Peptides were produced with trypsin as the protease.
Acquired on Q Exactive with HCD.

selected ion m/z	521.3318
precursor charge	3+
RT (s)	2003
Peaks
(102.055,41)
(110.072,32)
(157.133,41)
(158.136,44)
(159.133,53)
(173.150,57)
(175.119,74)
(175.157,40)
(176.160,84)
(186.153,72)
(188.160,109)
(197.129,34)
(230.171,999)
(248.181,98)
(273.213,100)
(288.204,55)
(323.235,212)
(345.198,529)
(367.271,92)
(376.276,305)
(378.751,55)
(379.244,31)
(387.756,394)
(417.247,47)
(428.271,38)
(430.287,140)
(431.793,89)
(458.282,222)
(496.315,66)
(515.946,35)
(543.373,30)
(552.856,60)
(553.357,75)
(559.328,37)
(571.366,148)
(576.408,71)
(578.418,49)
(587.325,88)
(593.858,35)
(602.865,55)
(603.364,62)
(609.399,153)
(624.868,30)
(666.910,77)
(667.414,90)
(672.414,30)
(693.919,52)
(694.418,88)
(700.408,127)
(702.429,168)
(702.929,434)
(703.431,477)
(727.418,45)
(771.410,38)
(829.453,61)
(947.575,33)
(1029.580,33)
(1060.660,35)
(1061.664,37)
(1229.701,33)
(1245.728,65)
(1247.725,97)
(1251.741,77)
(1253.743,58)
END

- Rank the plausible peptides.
  [+229.1629]-DLLEEK[+229.1629]K[+229.1629] (99%)

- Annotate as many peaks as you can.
  102.055 immonium E; 230.171 tag ion; 345.198 b1; 367.271 y2++; 376.276 y1; 430.287 a2; 431.793 y3++; 458.282 b2; 496.315 y4++; 543.373 a3; 552.856 y5++; 553.357 b3-H2O; 571.366 b3; 593.858 b6++; 609.399 y6++; 672.414 a4; 700.408 b4; 829.453 b5

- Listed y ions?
  y1, y2, y3, y4, y5 and y6.

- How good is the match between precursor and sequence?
  The expected m/z is 521.3305, making the error +2.6 ppm.

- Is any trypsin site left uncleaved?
  Cleavage was missed after K6, for a total of 1.

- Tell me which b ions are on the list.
  b1, b2, b3, b4, b5 and b6.